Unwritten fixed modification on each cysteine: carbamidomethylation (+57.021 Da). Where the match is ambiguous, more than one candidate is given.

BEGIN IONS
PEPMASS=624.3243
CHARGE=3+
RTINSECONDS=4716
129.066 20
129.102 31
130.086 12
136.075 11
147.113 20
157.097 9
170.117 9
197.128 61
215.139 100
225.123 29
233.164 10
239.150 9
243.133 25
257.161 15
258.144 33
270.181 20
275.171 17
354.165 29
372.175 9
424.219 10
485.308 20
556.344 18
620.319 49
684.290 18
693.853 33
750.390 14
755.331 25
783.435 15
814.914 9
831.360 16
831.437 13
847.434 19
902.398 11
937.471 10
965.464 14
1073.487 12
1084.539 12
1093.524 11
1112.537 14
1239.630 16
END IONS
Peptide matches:
1. EIEIFPAERDDAPIQK (confidence 0.99)
Mods: none
Monoisotopic mass: 1869.9472 Da
Precursor mass error: +2.0 ppm
Intensity explained: 60%
Backbone bonds with an ion: 8 of 15
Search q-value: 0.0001
Protein: Inositol-1-monophosphatase (LOC115570187, A0A671WEN1)
Organism: Sparus aurata
Precursor neutral mass: 1869.951 Da
Assignments:
129.10 y1-18
130.09 y1-17
147.11 y1
215.14 a2
225.12 b2-18
243.13 b2
257.16 y2-18
258.14 y2-17
275.17 y2
354.17 b3-18
372.18 b3
485.31 y4
556.34 y5
620.32 y11^2
684.29 internal PAERDD
693.85 y12^2
750.39 y13^2
814.91 y14^2
1239.63 y11

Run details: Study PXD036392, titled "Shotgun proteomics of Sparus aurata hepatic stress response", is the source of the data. Sample species: Sparus aurata. Conditions of this sample: material: liver; trial: overcrowding; time: 54 days. The enzyme used for digestion was trypsin. Note that the instrument was Q Exactive.